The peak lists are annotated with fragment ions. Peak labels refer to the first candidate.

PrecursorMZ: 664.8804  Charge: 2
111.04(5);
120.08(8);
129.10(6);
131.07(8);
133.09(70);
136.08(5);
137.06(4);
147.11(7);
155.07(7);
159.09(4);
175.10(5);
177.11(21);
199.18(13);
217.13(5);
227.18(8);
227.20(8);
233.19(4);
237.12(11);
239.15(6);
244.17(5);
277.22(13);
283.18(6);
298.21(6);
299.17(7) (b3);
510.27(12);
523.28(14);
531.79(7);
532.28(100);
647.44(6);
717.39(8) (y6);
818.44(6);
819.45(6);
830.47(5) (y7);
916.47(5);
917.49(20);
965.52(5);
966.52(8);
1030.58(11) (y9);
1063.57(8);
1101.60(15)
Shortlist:
1. VAQLSLTEAQLR (85%)
Mods: none | Elemental formula: C57H101N17O19 | Calculated monoisotopic mass: 1327.7460 Da | Mass error: +0.2 ppm | Share of listed intensity explained: 6% | Protein's organism: Mus musculus | Residues whose order the peaks leave open: V1-Q3, L4-S5, T7-R12

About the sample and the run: Material from Mus musculus was analysed. Conditions of this sample: strain: CM+ leukemia cells (Cbfb+/56M, Mx1-Cre+), mixed C57BL/6;129S background; material: leukemia cells, nuclear lysate; health: acute myeloid leukemia; treatment: entinostat; time: 24 h; extract: anti-RUNX1 immunoprecipitation. Proteins were cut into peptides with trypsin. Fragment spectra were generated by HCD and measured on Orbitrap Fusion Lumos.